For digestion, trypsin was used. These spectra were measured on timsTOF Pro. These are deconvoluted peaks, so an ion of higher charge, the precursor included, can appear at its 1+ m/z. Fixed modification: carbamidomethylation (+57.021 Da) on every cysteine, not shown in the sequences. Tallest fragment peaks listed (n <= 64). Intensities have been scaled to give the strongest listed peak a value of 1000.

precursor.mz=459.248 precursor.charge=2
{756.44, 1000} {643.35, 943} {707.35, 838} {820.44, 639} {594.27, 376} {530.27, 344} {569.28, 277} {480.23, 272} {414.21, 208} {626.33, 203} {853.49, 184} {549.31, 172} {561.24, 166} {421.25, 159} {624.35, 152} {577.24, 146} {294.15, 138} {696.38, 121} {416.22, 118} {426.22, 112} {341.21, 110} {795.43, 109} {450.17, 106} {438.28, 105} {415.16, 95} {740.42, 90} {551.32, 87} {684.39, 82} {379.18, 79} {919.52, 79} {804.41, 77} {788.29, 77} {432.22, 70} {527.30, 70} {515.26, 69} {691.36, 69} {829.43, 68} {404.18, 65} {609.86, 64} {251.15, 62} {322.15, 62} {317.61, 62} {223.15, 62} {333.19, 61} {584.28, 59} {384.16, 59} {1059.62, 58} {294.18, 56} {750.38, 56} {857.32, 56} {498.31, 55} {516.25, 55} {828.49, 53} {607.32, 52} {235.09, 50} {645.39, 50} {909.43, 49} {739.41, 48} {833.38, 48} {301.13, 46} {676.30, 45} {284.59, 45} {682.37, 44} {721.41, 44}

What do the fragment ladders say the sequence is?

A neutral mass of 916.481 Da follows from the precursor at m/z 459.248 with charge 2+.

Series: y; read from: C-terminus; start: water plus a proton (19.018):
y2 294.15: +275.13 = a gap that fits F + Q, or K + M(+15.99) (order open)
y3 480.23: +186.08 = W
y4 594.27: +114.04 = N
y5 707.35: +113.08 = L/I
y6 820.44: +113.09 = L/I
Taking the last y ion from MH+ leaves 97.05 = P

Result: PLLNW[275.13], incomplete where a mass is shown. Any L could be I.

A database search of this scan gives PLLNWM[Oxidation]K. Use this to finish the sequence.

M[Oxidation]K weighs 275.130, for the gap of 275.13.
The whole peptide comes to 916.484 Da, against 916.481 measured.

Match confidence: almost certain, 99%
Peak assignments:
y_2	294.15
int. LNW	414.21
y_3	480.23
int. LLNW	527.30
y_4-64	530.27
int. LNWM[Oxidation]	561.24
y_4-17	577.24
y_4	594.27
b_5-17	607.32
b_5	624.35
y_5-64	643.35
y_5	707.35
y_6-64	756.44
y_6	820.44